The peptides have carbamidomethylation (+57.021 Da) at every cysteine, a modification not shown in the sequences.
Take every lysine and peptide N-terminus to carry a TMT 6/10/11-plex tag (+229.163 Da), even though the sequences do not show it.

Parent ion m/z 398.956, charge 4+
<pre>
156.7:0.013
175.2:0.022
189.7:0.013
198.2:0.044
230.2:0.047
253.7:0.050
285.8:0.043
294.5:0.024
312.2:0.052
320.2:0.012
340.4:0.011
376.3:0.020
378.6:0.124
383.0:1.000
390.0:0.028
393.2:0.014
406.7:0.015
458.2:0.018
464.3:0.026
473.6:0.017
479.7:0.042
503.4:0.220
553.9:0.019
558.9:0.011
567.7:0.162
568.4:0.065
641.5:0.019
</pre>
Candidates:
1. YLERVDEM[+15.9949]HR | confident, 99%
Modifications: oxidation on M8
Molecular formula: C65[13C]4H110N19[15N]O21S
Calculated monoisotopic mass: 1591.7980 Da
Backbone bonds with an ion: 5 of 9
Protein match: Hydroxymethylglutaryl-CoA synthase, mitochondrial (Hmgcs2, P22791)
Residues: 491-500
Peak identities:
- 503.4: b6^2
- 567.7: b7^2
- 312.2: y2
- 230.2: y3^2
- 479.7: y7^2
- 175.2: y1

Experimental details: Sample species: Rattus norvegicus. Experimental condition: strain: Han Wistar (RjHan:WI); time: 12 weeks on diet; diet: CDAA and CSAA animals mixed in one TMT plex. Proteins were digested with trypsin. Measured on Orbitrap Fusion Lumos (CID). Fragment tolerance: 0.5 m/z.